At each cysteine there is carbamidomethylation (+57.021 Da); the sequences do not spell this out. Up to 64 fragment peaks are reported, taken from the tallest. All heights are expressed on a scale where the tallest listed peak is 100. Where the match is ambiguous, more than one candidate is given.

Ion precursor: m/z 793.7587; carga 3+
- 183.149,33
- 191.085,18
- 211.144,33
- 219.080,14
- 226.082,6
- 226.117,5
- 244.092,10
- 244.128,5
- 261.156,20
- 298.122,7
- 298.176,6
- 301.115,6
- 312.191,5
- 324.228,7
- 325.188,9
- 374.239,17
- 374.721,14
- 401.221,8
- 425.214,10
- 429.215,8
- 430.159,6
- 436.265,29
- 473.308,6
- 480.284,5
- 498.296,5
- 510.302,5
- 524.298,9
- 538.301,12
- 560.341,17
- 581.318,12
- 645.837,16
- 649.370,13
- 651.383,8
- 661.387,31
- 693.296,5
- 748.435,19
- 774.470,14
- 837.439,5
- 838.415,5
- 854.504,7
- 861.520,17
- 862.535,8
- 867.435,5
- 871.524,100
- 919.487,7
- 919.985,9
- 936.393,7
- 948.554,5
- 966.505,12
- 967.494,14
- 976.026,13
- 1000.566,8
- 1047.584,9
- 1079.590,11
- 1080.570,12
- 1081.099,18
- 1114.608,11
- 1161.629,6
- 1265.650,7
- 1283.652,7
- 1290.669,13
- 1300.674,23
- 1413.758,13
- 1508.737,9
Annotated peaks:
183.149	internal PL-28
191.085	a2
211.144	internal PL
219.080	b2
226.082	internal EN-18
244.092	internal EN
244.128	y2-17
261.156	y2
298.122	b3-18
298.176	internal SPL
301.115	internal GEN
312.191	internal PLT
324.228	internal PLI
374.239	y3
401.221	a4
425.214	b8-18^2+
429.215	b4
430.159	internal GENE
436.265	y8^2+
473.308	y4
560.341	y5
649.370	internal PLITSH
661.387	y6
774.470	y7
854.504	y8-17
867.435	b8
871.524	y8
919.487	y17^2+
919.985	y17^2+ isotope
966.505	b9
976.026	y18^2+
1000.566	y9
1079.590	b10
1081.099	y20^2+
1114.608	y10
1265.650	b12
1283.652	y12-17
1300.674	y12
1413.758	y13
1508.737	b14
Assignment: MSPLITSHVIGENEPLTSVLNK 99%
Modified residues: none
Calculated mass: 2378.2515 Da
Mass error: +1.1 ppm
Share of listed intensity explained: 72%
Order not fixed by the main ion series: M1-S2, P3-L4, T6-H8, G11-E12, N21-K22

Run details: The biological source of the sample is Homo sapiens. The sample: material: peripheral blood mononuclear cell nuclear extract; treatment: none (nuclear proteome); extract: nuclear extract, FASP digest; method: label-free, SAX fractionation; fraction: SAX pH 8. Fragment ions were generated by HCD.